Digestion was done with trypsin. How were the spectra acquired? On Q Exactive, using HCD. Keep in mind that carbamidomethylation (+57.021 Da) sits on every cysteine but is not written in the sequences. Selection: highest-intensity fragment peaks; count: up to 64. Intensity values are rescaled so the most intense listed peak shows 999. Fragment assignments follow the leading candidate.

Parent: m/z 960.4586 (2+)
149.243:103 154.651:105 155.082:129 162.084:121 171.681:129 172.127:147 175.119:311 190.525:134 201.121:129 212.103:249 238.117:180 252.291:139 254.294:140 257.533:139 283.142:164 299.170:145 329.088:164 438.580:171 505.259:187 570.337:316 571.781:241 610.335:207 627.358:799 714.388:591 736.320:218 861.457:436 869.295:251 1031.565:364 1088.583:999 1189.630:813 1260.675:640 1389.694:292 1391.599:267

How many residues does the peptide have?
It has 21 residues.

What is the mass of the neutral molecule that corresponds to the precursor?
1918.903 Da [(m/z − 1.00728) × 2].

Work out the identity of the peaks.
  155.082 b2-H2O
  175.119 y1
  212.103 b3-H2O
  283.142 b4-H2O
  299.170 int(GGAL)
  570.337 y6
  610.335 y7-NH3
  627.358 y7
  714.388 y8
  861.457 y9
  1031.565 y11
  1088.583 y12
  1189.630 y13
  1260.675 y14

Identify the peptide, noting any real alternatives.
  ATGADDEATGGLFSGPGGALR - 0.99

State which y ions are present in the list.
y1, y6, y7, y8, y9, y11, y12, y13 and y14.